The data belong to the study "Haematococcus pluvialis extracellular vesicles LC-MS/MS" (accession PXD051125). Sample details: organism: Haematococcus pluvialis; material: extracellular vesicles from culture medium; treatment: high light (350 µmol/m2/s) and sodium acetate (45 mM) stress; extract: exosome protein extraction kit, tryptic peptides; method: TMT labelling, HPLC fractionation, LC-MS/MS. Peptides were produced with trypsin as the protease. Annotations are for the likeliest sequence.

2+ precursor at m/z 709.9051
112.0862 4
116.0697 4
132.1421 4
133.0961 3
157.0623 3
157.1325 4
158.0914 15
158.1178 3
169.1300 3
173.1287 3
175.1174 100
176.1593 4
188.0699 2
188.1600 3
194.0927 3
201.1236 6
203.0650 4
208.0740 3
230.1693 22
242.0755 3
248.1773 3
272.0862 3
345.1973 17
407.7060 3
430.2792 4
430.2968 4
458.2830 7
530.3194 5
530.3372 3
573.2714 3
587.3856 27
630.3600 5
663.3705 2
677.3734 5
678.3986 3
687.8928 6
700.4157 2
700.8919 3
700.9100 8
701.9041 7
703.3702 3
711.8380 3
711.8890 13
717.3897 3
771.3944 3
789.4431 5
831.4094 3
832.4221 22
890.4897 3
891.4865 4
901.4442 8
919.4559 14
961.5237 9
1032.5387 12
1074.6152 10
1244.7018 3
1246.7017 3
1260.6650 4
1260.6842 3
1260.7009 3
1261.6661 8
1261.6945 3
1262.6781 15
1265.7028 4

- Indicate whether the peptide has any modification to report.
  Yes, it carries a TMT 6/10/11-plex tag on the N-terminus.

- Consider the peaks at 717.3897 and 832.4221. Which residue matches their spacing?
  A gap of 115.0324 fits aspartate (D), residue mass 115.0269.

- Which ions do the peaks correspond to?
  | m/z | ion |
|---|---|
| 175.1174 | y1 +R |
| 587.3856 | y5 |
| 789.4431 | y7 +SD |
| 890.4897 | y8 +T |
| 961.5237 | y9 +A |
| 1074.6152 | y10 +I |
| 345.1973 | b1 +(+229.16)-D |
| 458.2830 | b2 +I |
| 630.3600 | b4 +AT |
| 717.3897 | b5 +S |
| 832.4221 | b6 +D |
| 919.4559 | b7 +S |
| 1032.5387 | b8 +I |
| 1244.7018 | b10 +LV |
| 158.0914 | y1-NH3 |
| 901.4442 | b7-H2O |
| 430.2792 | a2 |
| 700.9100 | prec-H2O(2+) |
| 173.1287 | internal SI-CO |
| 201.1236 | internal SI |
| 203.0650 | internal SD |
| 112.0862 | imm. R-NH3 |
| 230.1693 | cleaved tag |

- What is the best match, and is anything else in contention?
  (+229.16)-DIATSDSILVR, 99%

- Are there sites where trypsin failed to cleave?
  Zero missed sites.

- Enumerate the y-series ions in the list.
  y1, y5, y7, y8, y9 and y10.

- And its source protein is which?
  4-hydroxy-3-methylbut-2-en-1-yl diphosphate synthase (ferredoxin), chloroplastic (HaLaN_26442, A0A6A0A667, Haematococcus lacustris), residues 454 to 464; number of other genes with the same peptide: 3.

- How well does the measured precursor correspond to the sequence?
  The theoretical m/z is 709.9063, which gives an error of -1.6 ppm.